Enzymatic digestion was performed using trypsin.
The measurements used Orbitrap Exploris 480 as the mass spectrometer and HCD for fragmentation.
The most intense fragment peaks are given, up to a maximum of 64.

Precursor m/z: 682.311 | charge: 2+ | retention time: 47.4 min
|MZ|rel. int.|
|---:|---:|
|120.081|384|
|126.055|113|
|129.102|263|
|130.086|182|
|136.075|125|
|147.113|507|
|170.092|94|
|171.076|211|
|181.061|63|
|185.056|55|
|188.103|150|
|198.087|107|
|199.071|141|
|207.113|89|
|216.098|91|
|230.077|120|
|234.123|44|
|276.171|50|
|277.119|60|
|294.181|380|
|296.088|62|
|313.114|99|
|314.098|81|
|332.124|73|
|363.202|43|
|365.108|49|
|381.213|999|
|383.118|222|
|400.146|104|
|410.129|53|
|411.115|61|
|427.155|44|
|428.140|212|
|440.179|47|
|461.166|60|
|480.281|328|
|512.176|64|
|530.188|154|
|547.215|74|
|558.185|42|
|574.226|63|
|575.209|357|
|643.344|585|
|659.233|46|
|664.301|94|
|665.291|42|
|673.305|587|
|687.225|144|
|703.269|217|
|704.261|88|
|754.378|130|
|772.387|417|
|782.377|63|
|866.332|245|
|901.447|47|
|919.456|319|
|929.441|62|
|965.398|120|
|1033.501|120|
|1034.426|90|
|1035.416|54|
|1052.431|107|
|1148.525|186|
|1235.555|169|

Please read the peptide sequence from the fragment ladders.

Precursor (2+) at m/z 682.311: neutral mass 1362.607 Da.

y series, C-terminal residue first, counted from water plus a proton (19.018):
y1 147.113: +128.095 = K
y2 294.181: +147.068 = F
y3 381.213: +87.032 = S
y4 480.281: +99.068 = V
y5 643.344: +163.063 = Y
y6 772.387: +129.043 = E
y7 919.456: +147.069 = F
y8 1033.501: +114.045 = N
y9 1148.525: +115.024 = D
y10 1235.555: +87.030 = S
Intact peptide (MH+) less the final y ion: 128.06 = Q

Spectrum assigned to QSDNFEYVSFK (calc. 1362.609 Da).

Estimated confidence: confident
Ions assigned: 120.081 -> imm(F), 129.102 -> y1-H2O, 130.086 -> y1-NH3, 136.075 -> imm(Y), 147.113 -> y1, 188.103 -> a2, 198.087 -> b2-H2O, 199.071 -> b2-NH3, 216.098 -> b2, 230.077 -> internal DN, 276.171 -> y2-H2O, 277.119 -> internal FE, 294.181 -> y2, 313.114 -> b3-H2O, 314.098 -> b3-NH3, 363.202 -> y3-H2O, 381.213 -> y3, 427.155 -> b4-H2O, 428.140 -> b4-NH3, 440.179 -> internal FEY, 480.281 -> y4, 574.226 -> b5-H2O, 575.209 -> b5-NH3, 643.344 -> y5, 673.305 -> precursor-H2O++, 703.269 -> b6-H2O, 754.378 -> y6-H2O, 772.387 -> y6, 866.332 -> b7-H2O, 901.447 -> y7-H2O, 919.456 -> y7, 965.398 -> b8-H2O, 1033.501 -> y8, 1052.431 -> b9-H2O, 1148.525 -> y9, 1235.555 -> y10